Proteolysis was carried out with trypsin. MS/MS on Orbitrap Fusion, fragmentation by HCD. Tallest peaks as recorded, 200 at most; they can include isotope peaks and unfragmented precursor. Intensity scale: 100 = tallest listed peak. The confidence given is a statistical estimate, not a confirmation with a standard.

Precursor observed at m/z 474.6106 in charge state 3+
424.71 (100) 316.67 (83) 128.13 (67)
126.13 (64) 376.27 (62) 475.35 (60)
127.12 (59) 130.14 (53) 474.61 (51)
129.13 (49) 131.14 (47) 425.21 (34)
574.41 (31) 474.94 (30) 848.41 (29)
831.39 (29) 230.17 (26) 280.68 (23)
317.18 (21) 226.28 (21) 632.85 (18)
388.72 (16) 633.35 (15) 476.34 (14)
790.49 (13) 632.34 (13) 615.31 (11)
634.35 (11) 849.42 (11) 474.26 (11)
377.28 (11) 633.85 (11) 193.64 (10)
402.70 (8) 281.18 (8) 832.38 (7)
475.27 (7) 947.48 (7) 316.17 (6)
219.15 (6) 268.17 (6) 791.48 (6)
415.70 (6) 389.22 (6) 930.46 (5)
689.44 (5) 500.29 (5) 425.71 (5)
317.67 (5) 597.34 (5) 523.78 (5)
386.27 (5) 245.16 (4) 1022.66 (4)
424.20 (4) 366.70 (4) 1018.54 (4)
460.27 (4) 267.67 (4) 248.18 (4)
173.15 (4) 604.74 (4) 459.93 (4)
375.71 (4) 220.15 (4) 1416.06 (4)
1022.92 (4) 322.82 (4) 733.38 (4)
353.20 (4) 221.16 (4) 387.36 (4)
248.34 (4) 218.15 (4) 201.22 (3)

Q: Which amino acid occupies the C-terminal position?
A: That is lysine (K).

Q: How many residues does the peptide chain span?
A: Residues: 8.

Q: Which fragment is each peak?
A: y1 at 376.27 | y3 at 574.41 | y4 at 689.44 | y5 at 790.49 | b1 at 386.27 | b1 2+ at 193.64 | b3 at 632.34 | b3 2+ at 316.67 | b4 at 733.38 | b5 at 848.41 | b5 2+ at 424.71 | b6 at 947.48 | b7 2+ at 523.78 | y7-H2O at 1018.54 | b2-NH3 at 500.29 | b3-NH3 at 615.31 | b5-NH3 at 831.39 | b5-H2O 2+ at 415.70 | b6-NH3 at 930.46 | prec 3+ at 474.61 | intact tag at 230.17 | reporter ion at 126.13 | reporter ion at 127.12 | reporter ion at 128.13 | reporter ion at 129.13 | reporter ion at 130.14 | reporter ion at 131.14 | b3 2+ isotope at 317.18 | b3 2+ 2nd isotope at 317.67 | y1 isotope at 377.28 | b5 2+ isotope at 425.21 | b5 2+ 2nd isotope at 425.71 | prec 3+ isotope at 474.94 | b5 isotope at 849.42

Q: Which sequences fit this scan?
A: [TMT6plex]-RMDTDVVK[TMT6plex]
Match confidence: 99%

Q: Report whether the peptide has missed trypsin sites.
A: Uncut after R1; total 1.

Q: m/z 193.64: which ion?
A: The m/z 193.64 peak is b1 2+, meaning the first residue (R), charge 2+.

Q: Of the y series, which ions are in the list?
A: y1, y3, y4 and y5.